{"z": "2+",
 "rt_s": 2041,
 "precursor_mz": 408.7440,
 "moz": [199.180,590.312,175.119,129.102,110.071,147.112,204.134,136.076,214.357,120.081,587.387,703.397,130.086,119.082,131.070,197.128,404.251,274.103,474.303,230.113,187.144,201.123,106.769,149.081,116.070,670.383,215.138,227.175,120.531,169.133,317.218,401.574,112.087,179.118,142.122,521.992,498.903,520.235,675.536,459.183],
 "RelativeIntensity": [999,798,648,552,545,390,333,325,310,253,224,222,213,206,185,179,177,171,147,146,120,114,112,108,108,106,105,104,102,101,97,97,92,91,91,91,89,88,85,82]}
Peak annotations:
y1 +K: 147.11
y2 +G: 204.13
y3 +L: 317.22
y4 +S: 404.25
y6 +GE: 590.31
y7 +I: 703.40
b2 +LI: 227.18
b7: 670.38
y1-18: 129.10
y1-17: 130.09
a2: 199.18
internal GES: 274.10
Match: LIGESLGK
ID confidence: high
PTMs: none
Precursor error: -2.2 ppm
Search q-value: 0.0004
Residues the ladder does not order: G3-E4

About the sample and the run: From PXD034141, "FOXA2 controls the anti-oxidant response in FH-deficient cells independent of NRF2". Sample organism: Mus musculus. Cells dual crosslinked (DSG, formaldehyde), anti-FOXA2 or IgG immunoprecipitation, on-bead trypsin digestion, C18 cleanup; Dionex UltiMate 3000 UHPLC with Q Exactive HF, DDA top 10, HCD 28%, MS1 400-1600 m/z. Experimental condition: strain: Fh1-/- clone 1 cell line; material: cells; genotype: Fh1 knockout; time: 48 hours culture; extract: RIME immunoprecipitation, on-bead tryptic digest. The proteins underwent trypsin digestion. Peptides were fragmented with HCD and the spectra were recorded on Q Exactive HF.